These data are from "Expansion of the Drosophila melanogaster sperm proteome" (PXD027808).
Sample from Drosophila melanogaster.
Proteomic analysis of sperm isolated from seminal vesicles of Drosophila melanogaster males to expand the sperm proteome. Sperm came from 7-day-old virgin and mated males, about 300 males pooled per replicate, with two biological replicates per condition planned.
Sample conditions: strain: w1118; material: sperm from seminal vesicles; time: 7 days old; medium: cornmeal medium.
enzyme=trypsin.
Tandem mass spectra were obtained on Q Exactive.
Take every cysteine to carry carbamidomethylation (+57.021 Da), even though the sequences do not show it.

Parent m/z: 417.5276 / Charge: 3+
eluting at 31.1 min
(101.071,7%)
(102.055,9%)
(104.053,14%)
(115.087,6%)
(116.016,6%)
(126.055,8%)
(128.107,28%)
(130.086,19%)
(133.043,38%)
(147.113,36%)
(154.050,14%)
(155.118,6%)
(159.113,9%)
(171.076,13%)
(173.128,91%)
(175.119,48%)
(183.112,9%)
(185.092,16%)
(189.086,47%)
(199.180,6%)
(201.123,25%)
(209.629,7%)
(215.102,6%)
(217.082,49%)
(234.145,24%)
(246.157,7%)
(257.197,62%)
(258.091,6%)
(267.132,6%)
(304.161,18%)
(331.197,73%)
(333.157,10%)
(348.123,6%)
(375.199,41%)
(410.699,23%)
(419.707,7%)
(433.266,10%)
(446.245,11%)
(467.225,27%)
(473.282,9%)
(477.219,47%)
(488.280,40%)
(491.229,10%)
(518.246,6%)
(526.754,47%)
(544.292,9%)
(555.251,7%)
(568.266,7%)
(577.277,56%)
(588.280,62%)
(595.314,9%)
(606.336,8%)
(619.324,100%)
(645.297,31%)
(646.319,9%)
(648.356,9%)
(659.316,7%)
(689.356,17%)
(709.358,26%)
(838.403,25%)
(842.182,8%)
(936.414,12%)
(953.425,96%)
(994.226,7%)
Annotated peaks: y1 = 147.113; y2 = 234.145; y3 = 331.197; y4 = 491.229; y5 = 588.280; y6 = 645.297; b3 = 333.157; b4 = 446.245; y1-NH3 = 130.086; imm M = 104.053; imm C(cam) = 133.043
Shortlist:
  M(ox)KGICGPCPSK | 99%
Chemical formula: C50H87N15O16S3
Calculated mass: 1249.5617 Da
Precursor error: -0.6 ppm
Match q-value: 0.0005
Observed mass: 1249.561 Da
Order not fixed by the main ion series: M1-G3
Likely also present: VTVDENKYER (3+), giving y1 = 175.119; b2 = 201.123; y2 = 304.161; y3 = 467.225; y5 = 709.358; y6 = 838.403; y7 = 953.425